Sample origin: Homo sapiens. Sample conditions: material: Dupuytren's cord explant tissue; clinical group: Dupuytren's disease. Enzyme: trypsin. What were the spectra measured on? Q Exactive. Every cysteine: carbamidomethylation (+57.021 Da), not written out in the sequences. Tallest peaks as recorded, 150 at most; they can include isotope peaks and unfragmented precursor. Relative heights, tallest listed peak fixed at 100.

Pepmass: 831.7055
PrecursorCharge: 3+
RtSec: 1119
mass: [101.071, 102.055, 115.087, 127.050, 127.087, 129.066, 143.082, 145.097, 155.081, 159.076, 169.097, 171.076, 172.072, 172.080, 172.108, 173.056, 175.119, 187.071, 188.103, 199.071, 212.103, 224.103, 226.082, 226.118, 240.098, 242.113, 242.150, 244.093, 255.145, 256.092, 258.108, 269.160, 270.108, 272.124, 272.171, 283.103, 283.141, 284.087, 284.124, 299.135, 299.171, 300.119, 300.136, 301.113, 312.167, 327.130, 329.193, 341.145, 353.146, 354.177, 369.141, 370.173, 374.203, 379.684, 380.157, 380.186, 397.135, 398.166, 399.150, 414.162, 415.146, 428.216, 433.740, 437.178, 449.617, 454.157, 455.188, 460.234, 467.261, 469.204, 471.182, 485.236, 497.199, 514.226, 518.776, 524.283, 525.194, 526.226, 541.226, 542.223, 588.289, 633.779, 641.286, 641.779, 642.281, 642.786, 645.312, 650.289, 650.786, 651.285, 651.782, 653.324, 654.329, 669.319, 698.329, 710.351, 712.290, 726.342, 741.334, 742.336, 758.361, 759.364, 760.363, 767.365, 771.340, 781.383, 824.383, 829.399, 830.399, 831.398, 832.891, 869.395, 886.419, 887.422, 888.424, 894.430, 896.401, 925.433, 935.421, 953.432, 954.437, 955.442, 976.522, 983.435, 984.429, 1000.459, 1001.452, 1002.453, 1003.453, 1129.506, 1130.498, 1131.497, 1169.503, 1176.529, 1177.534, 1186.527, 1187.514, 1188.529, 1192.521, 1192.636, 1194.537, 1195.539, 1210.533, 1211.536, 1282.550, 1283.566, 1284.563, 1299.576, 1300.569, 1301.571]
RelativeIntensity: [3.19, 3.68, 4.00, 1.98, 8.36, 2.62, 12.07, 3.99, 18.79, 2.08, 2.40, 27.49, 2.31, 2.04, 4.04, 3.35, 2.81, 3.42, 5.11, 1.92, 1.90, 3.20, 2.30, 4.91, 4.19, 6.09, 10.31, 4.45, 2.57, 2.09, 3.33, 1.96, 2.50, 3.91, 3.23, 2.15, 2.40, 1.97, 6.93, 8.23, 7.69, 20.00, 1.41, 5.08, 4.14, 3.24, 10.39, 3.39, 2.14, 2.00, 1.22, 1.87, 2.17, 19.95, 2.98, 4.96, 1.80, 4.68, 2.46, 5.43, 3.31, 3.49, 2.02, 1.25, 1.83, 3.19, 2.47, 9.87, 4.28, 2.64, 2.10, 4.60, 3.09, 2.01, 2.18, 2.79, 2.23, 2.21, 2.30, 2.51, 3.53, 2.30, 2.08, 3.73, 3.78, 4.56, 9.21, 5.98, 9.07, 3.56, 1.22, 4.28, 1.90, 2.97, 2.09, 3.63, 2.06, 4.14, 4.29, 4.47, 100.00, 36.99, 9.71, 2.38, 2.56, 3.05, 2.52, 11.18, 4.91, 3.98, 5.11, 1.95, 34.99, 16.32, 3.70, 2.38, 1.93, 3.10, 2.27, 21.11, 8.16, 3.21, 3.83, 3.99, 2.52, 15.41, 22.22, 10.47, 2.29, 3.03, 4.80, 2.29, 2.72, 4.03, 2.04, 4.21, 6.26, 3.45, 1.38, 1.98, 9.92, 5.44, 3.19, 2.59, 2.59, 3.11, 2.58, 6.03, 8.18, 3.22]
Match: GDAGPAGP(ox)KGEPGSP(ox)GENGAP(ox)GQMGPR
Match probability: 50%
Runners-up: GDAGP(ox)AGPKGEPGSP(ox)GENGAP(ox)GQMGPR, probability 5%
Precursor neutral mass: 2492.095 Da
Fragment annotation (top candidate): Imm-Q (101.071), Imm-E (102.055), internal GP-CO (127.087), internal AG (129.066), internal GP(ox)-CO (143.082), internal GP (155.081), internal DA-CO (159.076), internal PA (169.097), internal GP(ox) (171.076), internal NG (172.072), internal GP(ox) M+1 (172.080), b2 (173.056), y1 (175.119), internal DA (187.071), b3-H2O (226.082), internal AGP (226.118), internal GSP(ox)-H2O (240.098), internal AGP(ox) (242.113), internal P(ox)K (242.150), b3 (244.093), y2-NH3 (255.145), internal GSP(ox) (258.108), y2 (272.171), b4-H2O (283.103), internal GPAG (283.141), internal GEP (284.124), internal P(ox)GQ (299.135), internal GP(ox)K (299.171), internal P(ox)GE (300.119), internal P(ox)GQ M+1 (300.136), b4 (301.113), y3-NH3 (312.167), y3 (329.193), internal DAGP (341.145), a5 (370.173), y7++ (379.684), b5-H2O (380.157), y7++ M+1 (380.186), b5 (398.166), internal P(ox)GEN (414.162), internal P(ox)KGE (428.216), y4 (460.234), internal PAGP(ox)K (467.261), b6 (469.204), internal P(ox)GENG (471.182), internal PAGP(ox)KG (524.283), b7 (526.226), internal PGSP(ox)GE (541.226), internal P(ox)GENGA (542.223), y5 (588.289), y13-H2O++ (641.286), y13-NH3++ (641.779), y13-NH3++ M+1 (642.281), y13-NH3++ M+2 (642.786), y6 (645.312), y13++ (650.289), y13++ M+1 (650.786), y13++ M+2 (651.285), y13++ M+3 (651.782), y7-NH3 (741.334), y7 (758.361), y7 M+1 (759.364), y7 M+2 (760.363), b9 (767.365), b10 (824.383), y8 (829.399), y8 M+1 (830.399), y8 M+2 (831.398), y9-NH3 (869.395), y9 (886.419), y9 M+1 (887.422), y9 M+2 (888.424), a11 (925.433), b11-H2O (935.421), b11 (953.432), b11 M+1 (954.437), b11 M+2 (955.442), y10-NH3 (983.435), y10 (1000.459), y11 (1129.506), y12-NH3 (1169.503), b14-H2O (1176.529), b14-H2O M+1 (1177.534), y12 (1186.527), b14 (1194.537), b14 M+1 (1195.539), y13-NH3 (1282.550), y13 (1299.576), y13 M+1 (1300.569), y13 M+2 (1301.571)